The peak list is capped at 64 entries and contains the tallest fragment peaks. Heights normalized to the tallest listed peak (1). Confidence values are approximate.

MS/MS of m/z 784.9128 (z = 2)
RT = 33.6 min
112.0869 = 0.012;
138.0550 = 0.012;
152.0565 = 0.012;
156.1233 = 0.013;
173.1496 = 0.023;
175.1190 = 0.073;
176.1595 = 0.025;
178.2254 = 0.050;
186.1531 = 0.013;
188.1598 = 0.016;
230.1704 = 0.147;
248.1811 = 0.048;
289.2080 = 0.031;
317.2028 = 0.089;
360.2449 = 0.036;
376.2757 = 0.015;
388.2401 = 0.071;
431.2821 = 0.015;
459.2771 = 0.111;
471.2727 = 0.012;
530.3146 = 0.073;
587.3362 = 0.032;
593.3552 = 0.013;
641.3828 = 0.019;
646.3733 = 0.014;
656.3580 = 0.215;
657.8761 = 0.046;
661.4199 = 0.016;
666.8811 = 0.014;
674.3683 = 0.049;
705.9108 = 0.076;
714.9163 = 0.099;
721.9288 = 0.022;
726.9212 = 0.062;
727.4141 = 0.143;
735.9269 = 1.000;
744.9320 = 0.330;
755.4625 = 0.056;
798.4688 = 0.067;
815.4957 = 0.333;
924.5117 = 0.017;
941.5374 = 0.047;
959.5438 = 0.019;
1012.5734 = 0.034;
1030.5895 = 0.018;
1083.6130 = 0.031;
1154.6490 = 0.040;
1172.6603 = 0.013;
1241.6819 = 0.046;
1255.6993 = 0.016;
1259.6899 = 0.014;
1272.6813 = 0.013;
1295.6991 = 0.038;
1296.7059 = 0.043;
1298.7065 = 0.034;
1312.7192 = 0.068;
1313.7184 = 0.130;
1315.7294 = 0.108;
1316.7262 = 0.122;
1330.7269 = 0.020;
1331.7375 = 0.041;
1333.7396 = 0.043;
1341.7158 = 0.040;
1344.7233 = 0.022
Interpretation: [TMT6plex]-SAAAGS[Phospho]PGK[TMT6plex]ER, probability 99%
Chemical formula: C57[13C]8H112N17[15N]2O23P
Calculated mass: 1567.8125 Da
Precursor error: -0.9 ppm
Share of listed intensity explained: 55%
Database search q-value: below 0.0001
Protein: Pericentrin (Pcnt, P48725)
Taxon: Mus musculus
Precursor neutral mass: 1567.811 Da
Fragment ions: Imm-R-NH3 (112.0869), y1 (175.1190), tag ion (230.1704), a1 (289.2080), b1 (317.2028), a2 (360.2449), b2 (388.2401), a3 (431.2821), b3 (459.2771), y7-H3PO4^2 (471.2727), b4 (530.3146), b5 (587.3362), int. PGK[TMT6plex]E (641.3828), b6-H3PO4 (656.3580), y3 (661.4199), precursor-H3PO4^2 (735.9269), y5-NH3 (798.4688), y5 (815.4957), y7-H3PO4 (941.5374), y8-H3PO4 (1012.5734), y9-H3PO4 (1083.6130), y10-H3PO4 (1154.6490)

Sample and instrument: Organism: Mus musculus. Sample details: strain: mouse embryonic fibroblasts; material: cells; medium: 25 mM glucose medium; extract: Fe-NTA phosphopeptide enrichment; mixed genotypes: IRE1 knockout and IRE1 knockout with IRE1-HA re-expression. Proteins were cut into peptides with trypsin. The instrument in this experiment was Orbitrap Fusion Lumos; ions were fragmented by HCD.